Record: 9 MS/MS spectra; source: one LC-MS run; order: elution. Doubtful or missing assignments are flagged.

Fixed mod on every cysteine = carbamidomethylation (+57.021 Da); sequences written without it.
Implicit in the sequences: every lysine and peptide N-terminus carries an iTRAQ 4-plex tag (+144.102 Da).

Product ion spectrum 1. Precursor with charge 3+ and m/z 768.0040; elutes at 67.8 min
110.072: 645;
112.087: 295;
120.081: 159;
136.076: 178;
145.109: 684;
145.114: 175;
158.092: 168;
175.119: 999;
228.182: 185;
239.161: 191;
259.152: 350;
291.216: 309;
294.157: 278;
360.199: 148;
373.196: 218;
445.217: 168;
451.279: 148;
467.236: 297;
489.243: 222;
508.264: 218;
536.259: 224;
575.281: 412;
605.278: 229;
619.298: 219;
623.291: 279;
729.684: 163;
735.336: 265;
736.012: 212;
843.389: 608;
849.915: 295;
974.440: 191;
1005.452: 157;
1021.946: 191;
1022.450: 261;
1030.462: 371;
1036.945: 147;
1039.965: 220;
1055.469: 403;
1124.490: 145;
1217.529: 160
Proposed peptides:
1) NNYSPGRFS[+79.9663]PDSHCVANR (confidence 99%)
Mods: phosphorylation on S9
Molecular formula: C90[13C]3H141N31[15N]O33PS
Explained intensity: 61%
Ion assignments: 110.07 (Imm-H) | 112.09 (Imm-R-NH3) | 120.08 (Imm-F) | 136.08 (Imm-Y) | 145.11 (intact tag) | 158.09 (y1-NH3) | 175.12 (y1) | 259.15 (b1) | 360.20 (y3) | 373.20 (b2) | 467.24 (b7++) | 508.26 (a3) | 536.26 (b3) | 575.28 (b9-H3PO4++) | 605.28 (b4-H2O) | 619.30 (y5) | 623.29 (b4) | 843.39 (y7) | 1055.47 (y9) | 1124.49 (y10-H3PO4)

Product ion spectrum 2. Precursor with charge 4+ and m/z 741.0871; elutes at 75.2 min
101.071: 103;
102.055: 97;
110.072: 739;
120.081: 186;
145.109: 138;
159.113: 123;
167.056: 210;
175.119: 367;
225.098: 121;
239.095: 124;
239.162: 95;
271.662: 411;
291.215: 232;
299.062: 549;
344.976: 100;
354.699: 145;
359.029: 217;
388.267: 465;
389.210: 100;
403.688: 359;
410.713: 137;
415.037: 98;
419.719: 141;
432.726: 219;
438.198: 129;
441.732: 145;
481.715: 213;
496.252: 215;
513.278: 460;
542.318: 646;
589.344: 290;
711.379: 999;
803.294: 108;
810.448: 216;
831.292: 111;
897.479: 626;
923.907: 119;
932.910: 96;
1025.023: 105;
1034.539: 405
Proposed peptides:
1) RATS[+79.9663]PSSSVSGDFDDGHHSVPTPGPSR (confidence 85%)
2) other (confidence 15%)
Mods: phosphorylation on S4
Molecular formula: C117[13C]3H186N38[15N]O47P
Explained intensity: 59%
Ion assignments: 110.07 (Imm-H) | 120.08 (Imm-F) | 145.11 (intact tag) | 175.12 (y1) | 225.10 (HS internal) | 271.66 (b4-H3PO4++) | 403.69 (b6-H2O++) | 496.25 (y5-NH3) | 513.28 (y5) | 542.32 (b4-H3PO4) | 711.38 (y7) | 810.45 (y8) | 897.48 (y9) | 923.91 (y18-H2O++) | 932.91 (y18++) | 1034.54 (y10)

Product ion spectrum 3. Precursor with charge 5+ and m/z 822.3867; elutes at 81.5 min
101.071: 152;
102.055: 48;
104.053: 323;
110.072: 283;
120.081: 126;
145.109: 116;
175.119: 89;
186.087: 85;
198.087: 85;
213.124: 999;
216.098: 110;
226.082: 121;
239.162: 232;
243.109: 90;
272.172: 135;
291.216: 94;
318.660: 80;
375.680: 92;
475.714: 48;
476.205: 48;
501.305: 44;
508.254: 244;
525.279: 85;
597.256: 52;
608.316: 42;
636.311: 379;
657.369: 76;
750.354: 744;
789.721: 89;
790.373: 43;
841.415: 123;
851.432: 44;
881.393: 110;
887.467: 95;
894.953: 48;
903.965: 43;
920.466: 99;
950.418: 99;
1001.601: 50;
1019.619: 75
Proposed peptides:
1) ESFQNMS[+79.9663]QNASSTANIHPHKQSESPDTKAETPP (confidence 15%)
2) ESFQNMSQNASSTANIHPHKQSES[+79.9663]PDTKAETPP (confidence 15%)
3) ESFQNMSQNASSTANIHPHKQSESPDTKAET[+79.9663]PP (confidence 15%)
4) other (confidence 55%)
Ion assignments for the leading candidate: 101.07 (Imm-Q) | 102.06 (Imm-E) | 104.05 (Imm-M) | 110.07 (Imm-H) | 120.08 (Imm-F) | 145.11 (intact tag) | 186.09 (NA internal) | 198.09 (QS-H2O internal) | 213.12 (y2) | 216.10 (QS internal) | 243.11 (QN internal) | 508.25 (b3) | 608.32 (a4) | 636.31 (b4) | 657.37 (PDTKA internal) | 750.35 (b5) | 881.39 (b6) | 950.42 (b7-H3PO4)

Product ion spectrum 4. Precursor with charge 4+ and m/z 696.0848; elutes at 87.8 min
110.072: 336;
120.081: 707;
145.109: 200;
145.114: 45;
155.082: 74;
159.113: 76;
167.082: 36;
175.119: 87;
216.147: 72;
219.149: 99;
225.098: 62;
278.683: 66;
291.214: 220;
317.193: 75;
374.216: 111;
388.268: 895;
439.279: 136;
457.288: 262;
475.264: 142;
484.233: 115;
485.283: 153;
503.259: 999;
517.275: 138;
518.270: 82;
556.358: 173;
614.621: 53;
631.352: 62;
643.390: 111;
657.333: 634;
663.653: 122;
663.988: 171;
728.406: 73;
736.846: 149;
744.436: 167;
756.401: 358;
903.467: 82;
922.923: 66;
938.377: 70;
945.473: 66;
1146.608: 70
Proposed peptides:
1) ATGEPGVFVCTHHSSEVTSVS[+79.9663]PK (confidence 99%)
Mods: phosphorylation on S21
Molecular formula: C111[13C]6H186N31[15N]2O41PS
Explained intensity: 77%
Ion assignments: 110.07 (Imm-H) | 120.08 (Imm-F) | 145.11 (intact tag) | 155.08 (PG internal) | 216.15 (b1) | 225.10 (HS internal) | 278.68 (y4-H3PO4++) | 291.21 (y1) | 317.19 (b2) | 374.22 (b3) | 388.27 (y2) | 457.29 (y3-H3PO4) | 475.26 (a4) | 503.26 (b4) | 556.36 (y4-H3PO4) | 643.39 (y5-H3PO4) | 657.33 (b6) | 728.41 (a7) | 744.44 (y6-H3PO4) | 756.40 (b7) | 903.47 (b8) | 1146.61 (y10-H3PO4)

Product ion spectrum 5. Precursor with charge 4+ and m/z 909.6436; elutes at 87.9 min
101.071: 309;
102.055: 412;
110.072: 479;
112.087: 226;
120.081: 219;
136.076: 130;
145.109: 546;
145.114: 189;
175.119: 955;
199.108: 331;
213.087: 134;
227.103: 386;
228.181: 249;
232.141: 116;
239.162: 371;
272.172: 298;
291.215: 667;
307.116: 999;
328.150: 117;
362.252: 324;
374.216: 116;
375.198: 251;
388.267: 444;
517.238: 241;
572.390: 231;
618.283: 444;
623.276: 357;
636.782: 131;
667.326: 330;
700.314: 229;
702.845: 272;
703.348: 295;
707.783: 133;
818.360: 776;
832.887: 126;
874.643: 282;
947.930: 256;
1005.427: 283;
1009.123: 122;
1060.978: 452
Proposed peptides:
1) STS[+79.9663]DNREEAEATPETEMEAGKADAEGGEAER (confidence 45%)
2) ST[+79.9663]SDNREEAEATPETEMEAGKADAEGGEAER (confidence 40%)
3) other (confidence 15%)
Ion assignments for the leading candidate: 102.06 (Imm-E) | 112.09 (Imm-R-NH3) | 145.11 (intact tag) | 175.12 (y1) | 232.14 (b1) | 328.15 (TPE internal) | 375.20 (y3) | 517.24 (b4-H3PO4) | 618.28 (y6) | 623.28 (b10-H3PO4++) | 667.33 (y12++) | 702.85 (y13++) | 703.35 (y13++ isotope) | 707.78 (b11++) | 818.36 (y8) | 832.89 (y15++) | 947.93 (y17++) | 1060.98 (y19++)

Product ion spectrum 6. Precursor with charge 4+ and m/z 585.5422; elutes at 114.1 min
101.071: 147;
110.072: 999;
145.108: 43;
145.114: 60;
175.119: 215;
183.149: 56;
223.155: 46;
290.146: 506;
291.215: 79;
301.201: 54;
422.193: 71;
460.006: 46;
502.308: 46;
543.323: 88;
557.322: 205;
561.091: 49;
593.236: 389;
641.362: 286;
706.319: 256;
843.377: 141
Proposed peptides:
1) MKPLS[+79.9663]ASQVSVHIGMDDR (confidence 45%)
2) MKPLSAS[+79.9663]QVSVHIGMDDR (confidence 40%)
3) MKPLSASQVS[+79.9663]VHIGMDDR (confidence 5%)
Ion assignments for the leading candidate: 101.07 (Imm-Q) | 110.07 (Imm-H) | 145.11 (intact tag) | 175.12 (y1) | 290.15 (y2) | 422.19 (y7++) | 557.32 (b8-H3PO4++) | 593.24 (y5) | 706.32 (y6) | 843.38 (y7)

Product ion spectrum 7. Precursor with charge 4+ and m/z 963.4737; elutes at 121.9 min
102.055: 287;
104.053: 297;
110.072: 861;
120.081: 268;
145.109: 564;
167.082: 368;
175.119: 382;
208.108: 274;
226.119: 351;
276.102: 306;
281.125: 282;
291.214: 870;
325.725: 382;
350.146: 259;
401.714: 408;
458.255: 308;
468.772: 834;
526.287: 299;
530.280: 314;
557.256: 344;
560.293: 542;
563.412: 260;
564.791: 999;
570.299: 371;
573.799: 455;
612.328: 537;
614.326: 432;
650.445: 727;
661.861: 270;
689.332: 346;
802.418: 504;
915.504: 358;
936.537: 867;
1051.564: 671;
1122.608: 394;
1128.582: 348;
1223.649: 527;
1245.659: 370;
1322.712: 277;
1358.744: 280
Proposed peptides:
1) RGSDELLSGSVLSS[+79.9663]PNSNMSGMVVTANGNDSKK (confidence 50%)
2) RGSDELLSGSVLSSPNSNMS[+79.9663]GMVVTANGNDSKK (confidence 10%)
3) RGSDELLSGSVLSSPNS[+79.9663]NMSGMVVTANGNDSKK (confidence 10%)
4) RGSDELLSGSVLS[+79.9663]SPNSNMSGMVVTANGNDSKK (confidence 10%)
5) other (confidence 20%)
Ion assignments for the leading candidate: 102.06 (Imm-E) | 104.05 (Imm-M) | 145.11 (intact tag) | 276.10 (MSG internal) | 291.21 (y1) | 325.73 (y3++) | 401.71 (b6++) | 458.26 (b7++) | 468.77 (y6++) | 530.28 (b9++) | 560.29 (b4) | 563.41 (y2) | 564.79 (b10-H2O++) | 573.80 (b10++) | 614.33 (b11-H2O++) | 650.45 (y3) | 689.33 (b5) | 802.42 (b6) | 915.50 (b7) | 936.54 (y6) | 1128.58 (b10-H2O) | 1245.66 (b11) | 1358.74 (b12)

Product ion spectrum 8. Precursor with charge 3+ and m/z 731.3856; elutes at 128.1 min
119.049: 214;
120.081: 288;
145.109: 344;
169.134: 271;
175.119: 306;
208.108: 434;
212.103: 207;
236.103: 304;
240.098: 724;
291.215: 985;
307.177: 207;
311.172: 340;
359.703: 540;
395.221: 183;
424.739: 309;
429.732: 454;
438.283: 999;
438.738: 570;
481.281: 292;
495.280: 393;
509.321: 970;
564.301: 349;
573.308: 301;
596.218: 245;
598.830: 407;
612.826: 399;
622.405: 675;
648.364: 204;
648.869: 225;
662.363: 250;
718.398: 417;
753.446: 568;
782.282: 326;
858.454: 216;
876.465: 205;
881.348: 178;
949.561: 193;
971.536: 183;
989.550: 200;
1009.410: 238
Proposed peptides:
1) EGKDASLSS[+79.9663]PVMLAFK (confidence 85%)
2) EGKDASLS[+79.9663]SPVMLAFK (confidence 10%)
Mods: phosphorylation on S9
Molecular formula: C86[13C]9H159N21[15N]3O30PS
Explained intensity: 57%
Ion assignments for the leading candidate: 120.08 (Imm-F) | 145.11 (intact tag) | 291.22 (y1) | 359.70 (b4++) | 395.22 (b5++) | 429.73 (b6-H2O++) | 438.28 (y2) | 438.74 (b6++) | 495.28 (b7++) | 509.32 (y3) | 573.31 (b9-H3PO4++) | 622.41 (y4) | 718.40 (b4) | 753.45 (y5) | 858.45 (b6-H2O) | 876.47 (b6) | 949.56 (y7) | 971.54 (b7-H2O) | 989.55 (b7)

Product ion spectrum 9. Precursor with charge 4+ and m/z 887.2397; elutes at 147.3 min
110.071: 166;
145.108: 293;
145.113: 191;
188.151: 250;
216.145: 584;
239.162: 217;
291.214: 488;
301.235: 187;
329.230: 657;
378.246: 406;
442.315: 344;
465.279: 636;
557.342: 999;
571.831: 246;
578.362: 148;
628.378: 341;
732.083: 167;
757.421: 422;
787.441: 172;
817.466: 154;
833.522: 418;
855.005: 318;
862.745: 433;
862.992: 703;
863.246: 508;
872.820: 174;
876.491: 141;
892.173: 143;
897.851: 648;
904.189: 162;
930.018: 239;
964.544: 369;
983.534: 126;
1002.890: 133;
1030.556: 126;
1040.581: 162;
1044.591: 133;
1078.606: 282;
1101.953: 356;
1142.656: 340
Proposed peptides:
1) AILDAEPGPRPALQPS[+79.9663]PSIRLPPDAALLSSK (confidence 85%)
2) other (confidence 15%)
Mods: phosphorylation on S16
Molecular formula: C150[13C]6H262N41[15N]2O48P
Explained intensity: 68%
Ion assignments: 145.11 (intact tag) | 188.15 (a1) | 216.15 (b1) | 291.21 (y1) | 301.24 (a2) | 329.23 (b2) | 378.25 (y2) | 442.32 (b3) | 465.28 (y3) | 557.34 (b4) | 571.83 (y10++) | 578.36 (y4) | 628.38 (b5) | 757.42 (b6) | 787.44 (b14++) | 833.52 (y7) | 855.01 (y15++) | 862.75 (p-H3PO4++++) | 862.99 (p-H3PO4++++ isotope) | 863.25 (p-H3PO4++++ 2nd isotope) | 1142.66 (y10)

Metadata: Organism(s): Mus musculus. Sample conditions: material: primary astrocytes; extract: singly phosphorylated peptides; fraction: 2. Digestion protease: trypsin. MS instrument: Q Exactive.